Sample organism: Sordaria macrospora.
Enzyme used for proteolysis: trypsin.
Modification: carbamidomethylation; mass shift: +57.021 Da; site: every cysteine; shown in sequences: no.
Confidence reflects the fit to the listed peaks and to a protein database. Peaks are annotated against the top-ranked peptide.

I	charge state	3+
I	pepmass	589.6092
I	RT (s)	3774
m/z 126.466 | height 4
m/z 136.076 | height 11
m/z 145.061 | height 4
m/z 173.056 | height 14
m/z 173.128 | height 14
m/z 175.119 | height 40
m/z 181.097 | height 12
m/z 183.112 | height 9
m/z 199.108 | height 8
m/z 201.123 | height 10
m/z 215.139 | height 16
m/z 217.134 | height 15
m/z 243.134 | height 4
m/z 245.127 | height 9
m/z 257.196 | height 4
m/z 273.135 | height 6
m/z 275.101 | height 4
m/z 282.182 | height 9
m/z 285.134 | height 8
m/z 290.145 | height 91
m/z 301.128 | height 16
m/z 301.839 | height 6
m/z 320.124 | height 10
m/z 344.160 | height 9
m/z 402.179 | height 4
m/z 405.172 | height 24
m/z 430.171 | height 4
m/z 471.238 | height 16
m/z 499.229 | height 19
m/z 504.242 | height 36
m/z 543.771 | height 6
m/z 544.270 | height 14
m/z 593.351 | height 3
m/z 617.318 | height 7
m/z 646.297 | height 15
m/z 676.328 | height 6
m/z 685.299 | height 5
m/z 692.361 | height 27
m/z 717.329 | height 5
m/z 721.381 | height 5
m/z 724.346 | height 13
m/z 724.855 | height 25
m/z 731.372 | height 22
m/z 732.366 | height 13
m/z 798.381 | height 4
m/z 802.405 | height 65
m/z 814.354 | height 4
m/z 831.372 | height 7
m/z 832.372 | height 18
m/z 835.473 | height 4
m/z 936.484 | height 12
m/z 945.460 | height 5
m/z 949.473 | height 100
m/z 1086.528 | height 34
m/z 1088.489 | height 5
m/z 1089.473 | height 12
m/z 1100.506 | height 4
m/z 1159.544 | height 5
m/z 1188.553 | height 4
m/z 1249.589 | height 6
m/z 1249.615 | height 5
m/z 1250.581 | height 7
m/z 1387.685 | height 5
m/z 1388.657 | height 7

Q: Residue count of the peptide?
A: The peptide is 15 residues long.

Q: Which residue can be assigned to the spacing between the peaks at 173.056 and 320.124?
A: Observed difference: 147.068. Matching residue: phenylalanine (F). Residue mass: 147.068.

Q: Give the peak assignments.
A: y1 +R 175.119; y2 +D 290.145; y3 +D 405.172; y4 +V 504.242; y5 +I 617.318; y6 +N 731.372; y7 +A 802.405; y8 +F 949.473; y9 +H 1086.528; y9^2+ 543.771; y10 +Y 1249.589; y12^2+ +PT 724.346; b2 +DG 173.056; b3 +F 320.124; a2 145.061; int(PT-H2O) 181.097; int(PT) 199.108; int(FP-CO) 217.134; int(FP) 245.127; int(YH-CO) 273.135; int(HF) 285.134; int(YH) 301.128; int(TYH) 402.179; int(PTYH) 499.229; int(PTYHF) 646.297; imm. Y 136.076

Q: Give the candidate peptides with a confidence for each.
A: DGFPTYHFANIVDDR
Reliability: 0.99

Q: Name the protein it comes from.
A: Glutamate--tRNA ligase, mitochondrial (SMACR_01900, A0A8S8ZYM0), residues 210 to 224.

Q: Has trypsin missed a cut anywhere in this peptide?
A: No missed cleavages.

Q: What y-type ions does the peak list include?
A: y1, y2, y3, y4, y5, y6, y7, y8, y9, y10 and y12.